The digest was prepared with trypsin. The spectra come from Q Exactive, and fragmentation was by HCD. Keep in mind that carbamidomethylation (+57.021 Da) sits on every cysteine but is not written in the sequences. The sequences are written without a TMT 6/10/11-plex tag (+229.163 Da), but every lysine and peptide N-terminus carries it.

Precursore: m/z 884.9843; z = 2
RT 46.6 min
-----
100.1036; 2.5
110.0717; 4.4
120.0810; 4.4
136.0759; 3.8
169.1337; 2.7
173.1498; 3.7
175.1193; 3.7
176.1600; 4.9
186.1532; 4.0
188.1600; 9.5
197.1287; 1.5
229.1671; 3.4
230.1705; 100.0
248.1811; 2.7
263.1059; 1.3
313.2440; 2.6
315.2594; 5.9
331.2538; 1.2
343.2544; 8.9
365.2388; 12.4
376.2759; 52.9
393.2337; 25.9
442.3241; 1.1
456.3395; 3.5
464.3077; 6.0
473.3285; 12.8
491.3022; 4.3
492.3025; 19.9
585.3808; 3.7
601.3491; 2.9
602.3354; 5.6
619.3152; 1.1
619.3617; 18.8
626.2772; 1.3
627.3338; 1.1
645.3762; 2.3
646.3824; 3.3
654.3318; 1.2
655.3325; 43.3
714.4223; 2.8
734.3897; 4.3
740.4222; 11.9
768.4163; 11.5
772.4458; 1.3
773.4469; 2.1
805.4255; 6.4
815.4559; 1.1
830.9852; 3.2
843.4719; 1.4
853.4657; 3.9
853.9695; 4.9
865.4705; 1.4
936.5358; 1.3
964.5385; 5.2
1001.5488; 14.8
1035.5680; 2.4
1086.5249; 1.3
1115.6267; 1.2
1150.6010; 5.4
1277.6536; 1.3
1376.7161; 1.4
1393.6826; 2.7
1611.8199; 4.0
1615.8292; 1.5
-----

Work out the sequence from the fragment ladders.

With m/z 884.9843 and charge 2+, the precursor has a neutral mass of 1767.954 Da.

Starting from water plus a proton (19.018), the y series reads from the C-terminus:
y1 376.2759: +357.2581 = K(+229.16)
y2 491.3022: +115.0263 = D
y3 619.3617: +128.0595 = Q
y4 734.3897: +115.0280 = D
y5 805.4255: +71.0358 = A
y7 1001.5488: +196.1233 = a gap consistent with P + V
y9 1277.6536: +276.1048 = a gap consistent with E + F
The whole peptide (MH+) lies 491.31 above the last y ion, matching a gap consistent with V + Y, after taking off the terminal +229.16

b series, N-terminal end first, starting from the mass of a proton (1.007):
b1 393.2337: +392.2264 = Y with the terminal +229.16
b2 492.3025: +99.0688 = V
b3 655.3325: +163.0300 = M(+31.99)
b4 768.4163: +113.0838 = L/I
b5 865.4705: +97.0542 = P
b6 964.5385: +99.0680 = V
b7 1035.5680: +71.0295 = A
b8 1150.6010: +115.0330 = D
b10 1393.6826: +243.0816 = a gap consistent with D + Q, or E + N, or G + W
Step from the last b ion to MH+ less water: 357.27 = K(+229.16)

The peptide comes out as YVM[Dioxidation]LPVADQDK, calculated mass 1767.948 Da. Caveat: nothing in these steps tells L from I.

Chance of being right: 0.90
What each peak is:
376.2759: y1 +K
491.3022: y2 +D
619.3617: y3 +Q
734.3897: y4 +D
805.4255: y5 +A
1001.5488: y7 +PV
1277.6536: y9 +M[Dioxidation]L
393.2337: b1 +Y
492.3025: b2 +V
655.3325: b3 +M[Dioxidation]
768.4163: b4 +L
865.4705: b5 +P
964.5385: b6 +V
1035.5680: b7 +A
1150.6010: b8 +D
1393.6826: b10 +QD
601.3491: y3-H2O
602.3354: y3-NH3
365.2388: a1
464.3077: a2
627.3338: a3
740.4222: a4
169.1337: int PV-CO
197.1287: int PV
263.1059: int VM[Dioxidation]
626.2772: int PVADQD
136.0759: Imm-Y
230.1705: whole tag